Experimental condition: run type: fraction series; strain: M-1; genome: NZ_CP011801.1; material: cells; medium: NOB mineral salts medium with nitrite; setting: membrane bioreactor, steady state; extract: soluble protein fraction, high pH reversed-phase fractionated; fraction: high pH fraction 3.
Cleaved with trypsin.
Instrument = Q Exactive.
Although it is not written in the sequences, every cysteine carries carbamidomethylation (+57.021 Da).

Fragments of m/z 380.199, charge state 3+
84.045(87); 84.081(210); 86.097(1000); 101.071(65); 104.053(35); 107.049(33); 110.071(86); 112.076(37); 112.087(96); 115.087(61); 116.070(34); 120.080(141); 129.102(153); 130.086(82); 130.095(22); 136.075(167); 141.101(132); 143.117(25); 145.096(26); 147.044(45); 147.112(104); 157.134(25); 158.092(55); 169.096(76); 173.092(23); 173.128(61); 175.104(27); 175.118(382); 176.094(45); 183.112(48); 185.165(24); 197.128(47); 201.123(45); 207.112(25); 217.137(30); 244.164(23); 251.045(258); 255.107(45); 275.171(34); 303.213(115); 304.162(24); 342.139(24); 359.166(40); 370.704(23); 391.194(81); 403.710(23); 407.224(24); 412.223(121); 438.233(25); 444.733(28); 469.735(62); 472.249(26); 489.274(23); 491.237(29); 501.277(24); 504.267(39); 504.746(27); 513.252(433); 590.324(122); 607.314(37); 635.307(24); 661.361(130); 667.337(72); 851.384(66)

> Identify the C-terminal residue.
R (arginine).

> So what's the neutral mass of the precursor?
It comes to 1137.575 Da, via (m/z − 1.00728) × 3.

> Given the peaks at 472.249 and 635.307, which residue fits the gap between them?
The spacing of 163.058 matches tyrosine (Y), whose residue mass is 163.063.

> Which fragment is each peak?
y1+ (175.118), y3+ (391.194), y5+ (667.337), y6++ (412.223), y7++ (469.735), y8++ (513.252), b2+ (201.123), b4+ (472.249), b5+ (635.307), y1-NH3+ (158.092), y6-NH3++ (403.710), b2-H2O+ (183.112), a2+ (173.128), a5+ (607.314), internal SDR (359.166), imm(L/I) (86.097), imm(R-NH3) (112.087), imm(Y) (136.075)

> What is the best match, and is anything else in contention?
LSDRYITDR
Reliability: 0.99
Next best: -